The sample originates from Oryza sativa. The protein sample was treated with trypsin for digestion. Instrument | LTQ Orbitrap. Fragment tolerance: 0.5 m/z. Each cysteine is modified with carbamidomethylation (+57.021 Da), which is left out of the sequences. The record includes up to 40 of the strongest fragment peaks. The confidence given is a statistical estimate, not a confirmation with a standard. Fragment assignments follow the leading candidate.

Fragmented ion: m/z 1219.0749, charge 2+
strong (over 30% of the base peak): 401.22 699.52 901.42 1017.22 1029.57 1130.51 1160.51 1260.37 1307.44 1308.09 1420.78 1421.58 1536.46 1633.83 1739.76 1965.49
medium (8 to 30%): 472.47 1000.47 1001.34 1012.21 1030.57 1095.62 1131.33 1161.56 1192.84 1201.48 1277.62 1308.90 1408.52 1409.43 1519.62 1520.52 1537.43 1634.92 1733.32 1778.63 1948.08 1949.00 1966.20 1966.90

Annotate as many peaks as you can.
1160.51 is y11 | 1420.78 is y13 | 1307.44 is y12 | 1029.57 is y10 | 1633.83 is y15 | 1017.22 is b10 | 901.42 is y9 | 1421.58 is y13 isotope | 1536.46 is b14 | 699.52 is y7 | 1130.51 is b11 | 401.22 is y3 | 1408.52 is b13 | 1161.56 is y11 isotope | 1277.62 is b12 | 472.47 is y4 | 1030.57 is y10 isotope | 1519.62 is y14 or b14-17 | 1949.00 is b19-17 | 1000.47 is b10-17 | 1634.92 is y15 isotope | 1131.33 is b11 isotope | 1778.63 is b17-17 | 1537.43 is b14 isotope | 1001.34 is b10-17 isotope | 1409.43 is b13 isotope | 1948.08 is b19-18

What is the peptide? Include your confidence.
{"FEGGGEQVNVLFMQSDGGLAPER": 0.99}

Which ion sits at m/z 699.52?
The signal at m/z 699.52 is annotated y7: the last 7 residues (GGLAPER), charge 1+.

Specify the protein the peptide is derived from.
5-oxoprolinase (OsJ_04882, A3A1V4), residues 405 to 427 (shared; other genes: 1).

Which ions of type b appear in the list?
b10, b11, b12, b13 and b14.

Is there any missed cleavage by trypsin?
Zero.